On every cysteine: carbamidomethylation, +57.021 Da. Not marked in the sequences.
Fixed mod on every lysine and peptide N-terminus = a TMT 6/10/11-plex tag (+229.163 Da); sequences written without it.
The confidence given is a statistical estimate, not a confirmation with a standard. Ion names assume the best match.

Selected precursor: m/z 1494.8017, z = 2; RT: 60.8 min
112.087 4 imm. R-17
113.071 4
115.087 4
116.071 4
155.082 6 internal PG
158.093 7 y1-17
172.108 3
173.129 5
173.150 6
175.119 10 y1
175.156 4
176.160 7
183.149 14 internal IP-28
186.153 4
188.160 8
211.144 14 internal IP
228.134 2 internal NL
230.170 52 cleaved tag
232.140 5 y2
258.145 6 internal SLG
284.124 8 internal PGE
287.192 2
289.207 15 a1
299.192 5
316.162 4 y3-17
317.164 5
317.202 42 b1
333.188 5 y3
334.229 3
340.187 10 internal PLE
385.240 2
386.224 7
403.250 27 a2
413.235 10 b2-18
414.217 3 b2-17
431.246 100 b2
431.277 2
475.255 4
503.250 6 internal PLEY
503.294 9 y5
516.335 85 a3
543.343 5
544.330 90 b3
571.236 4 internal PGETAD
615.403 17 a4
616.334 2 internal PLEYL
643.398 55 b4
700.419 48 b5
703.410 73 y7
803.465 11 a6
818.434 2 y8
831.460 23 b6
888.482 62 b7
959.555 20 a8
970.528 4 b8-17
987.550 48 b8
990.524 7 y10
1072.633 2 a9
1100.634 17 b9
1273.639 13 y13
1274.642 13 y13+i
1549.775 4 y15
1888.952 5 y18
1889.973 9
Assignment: SNLVGMGVIPLEYLPGETADSLGLTGR (confidence 99%)
Modified residues: only the fixed ones; Monoisotopic mass: 2987.5841 Da; Protein: Cytoplasmic aconitate hydratase (Aco1, P28271); Species: Mus musculus; Precursor neutral mass: 2987.589 Da

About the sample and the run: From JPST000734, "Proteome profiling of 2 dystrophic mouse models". The sample analysed here came from Mus musculus. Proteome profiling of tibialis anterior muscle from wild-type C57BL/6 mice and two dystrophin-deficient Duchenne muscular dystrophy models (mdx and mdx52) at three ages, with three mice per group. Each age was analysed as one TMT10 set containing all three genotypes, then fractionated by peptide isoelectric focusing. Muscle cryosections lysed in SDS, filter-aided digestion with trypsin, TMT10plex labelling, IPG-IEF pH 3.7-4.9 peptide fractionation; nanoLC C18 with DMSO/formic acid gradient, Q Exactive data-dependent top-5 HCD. Experimental condition: strain: C57BL/6 background; material: tibialis anterior muscle; health: mixed: healthy and Duchenne muscular dystrophy models; multiplexed genotypes: wild type, mdx, mdx52 (3 mice each); fraction: IEF fraction 24. For digestion, trypsin was used. Recorded with HCD fragmentation (instrument: Q Exactive).